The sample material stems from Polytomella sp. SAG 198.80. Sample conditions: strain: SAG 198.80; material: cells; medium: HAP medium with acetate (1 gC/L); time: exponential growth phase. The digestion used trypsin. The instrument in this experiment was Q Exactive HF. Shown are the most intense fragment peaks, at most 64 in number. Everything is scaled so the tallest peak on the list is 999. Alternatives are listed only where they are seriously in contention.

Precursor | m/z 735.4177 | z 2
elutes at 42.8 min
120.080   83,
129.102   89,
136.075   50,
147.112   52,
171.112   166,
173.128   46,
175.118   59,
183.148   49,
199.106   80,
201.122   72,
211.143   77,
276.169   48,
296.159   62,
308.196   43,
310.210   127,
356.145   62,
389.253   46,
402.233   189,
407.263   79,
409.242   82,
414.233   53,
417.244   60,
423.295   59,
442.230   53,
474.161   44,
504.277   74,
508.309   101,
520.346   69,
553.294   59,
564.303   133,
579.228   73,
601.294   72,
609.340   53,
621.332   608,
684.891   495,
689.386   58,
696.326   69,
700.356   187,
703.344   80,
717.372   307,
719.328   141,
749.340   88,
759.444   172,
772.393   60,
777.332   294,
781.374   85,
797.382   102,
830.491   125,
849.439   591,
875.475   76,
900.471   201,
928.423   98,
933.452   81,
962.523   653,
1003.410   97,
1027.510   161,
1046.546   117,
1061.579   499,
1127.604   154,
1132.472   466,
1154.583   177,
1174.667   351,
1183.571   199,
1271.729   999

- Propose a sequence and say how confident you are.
  TPPLVIIN[Deamidated]GFGNVK
Confidence in the match: 0.98

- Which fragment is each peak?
  Imm-F	120.080
y1-18	129.102
y1	147.112
a2	171.112
PL-28 internal	183.148
b2	199.106
PL internal	211.143
b3	296.159
PPL internal	308.196
PLV internal	310.210
PPLV internal	407.263
b4	409.242
y4	417.244
PLVI internal	423.295
b5	508.309
PPLVI internal	520.346
y5	564.303
y6	621.332
y13(2+)	684.891
y7-17	719.328
y8	849.439
y9	962.523
y10	1061.579
y11	1174.667
y12	1271.729

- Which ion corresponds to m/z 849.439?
  That peak, m/z 849.439, is y8: the last 8 residues (INGFGNVK), charge 1+.

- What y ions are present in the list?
  y1, y4, y5, y6, y8, y9, y10, y11, y12 and y13.

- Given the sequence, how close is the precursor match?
  Taking 735.4218 as the calculated m/z, the error equals -5.5 ppm.